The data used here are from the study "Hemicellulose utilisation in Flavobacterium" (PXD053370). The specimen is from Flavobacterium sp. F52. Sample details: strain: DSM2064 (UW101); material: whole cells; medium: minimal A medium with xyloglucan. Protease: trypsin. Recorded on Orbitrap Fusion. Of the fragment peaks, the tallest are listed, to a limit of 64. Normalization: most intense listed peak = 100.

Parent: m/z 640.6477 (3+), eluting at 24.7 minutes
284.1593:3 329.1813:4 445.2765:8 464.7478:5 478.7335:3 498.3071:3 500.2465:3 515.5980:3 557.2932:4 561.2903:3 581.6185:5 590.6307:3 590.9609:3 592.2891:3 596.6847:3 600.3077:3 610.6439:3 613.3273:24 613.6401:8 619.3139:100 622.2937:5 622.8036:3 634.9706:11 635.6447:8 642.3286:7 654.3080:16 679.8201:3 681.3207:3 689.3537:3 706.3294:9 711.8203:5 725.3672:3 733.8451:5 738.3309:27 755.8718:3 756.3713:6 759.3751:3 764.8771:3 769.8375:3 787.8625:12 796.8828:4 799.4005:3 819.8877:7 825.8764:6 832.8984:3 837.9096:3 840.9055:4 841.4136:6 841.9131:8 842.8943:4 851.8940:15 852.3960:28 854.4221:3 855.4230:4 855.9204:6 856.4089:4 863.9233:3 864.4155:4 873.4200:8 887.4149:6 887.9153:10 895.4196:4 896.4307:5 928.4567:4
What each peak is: y4 445.28 | y6 +ED 689.35 | y10++ 654.31 | y11++ +D 711.82 | y13++ +ID 825.88 | b4 498.31 | b5 +D 613.33 | b6 +W 799.40 | b7 +E 928.46 | b11++ 738.33 | b12++ +V 787.86 | b13++ +Q 851.89 | b14++ +A 887.41 | y3-NH3 329.18 | y11-CH4SO++ 679.82 | y14-NH3++ 895.42 | b13-H2O++ 842.89 | prec-CH4SO+++ 619.31 | prec-NH3+++ 634.97 | int RIDD 500.25 | b13++ isotope 852.40 | b14++ isotope 887.92
Best match: IRIDDWEM[Oxidation]REDVQAK
How sure: confident, 99%
Alternative assignments: none
Molecular formula: C81H130N24O28S
Monoisotopic mass: 1918.9207 Da
Error: +0.3 ppm
Bond coverage: 10 of 14
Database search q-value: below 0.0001
Order not fixed by the main ion series: I1-R2, I3-D4, M8-R9, E10-D11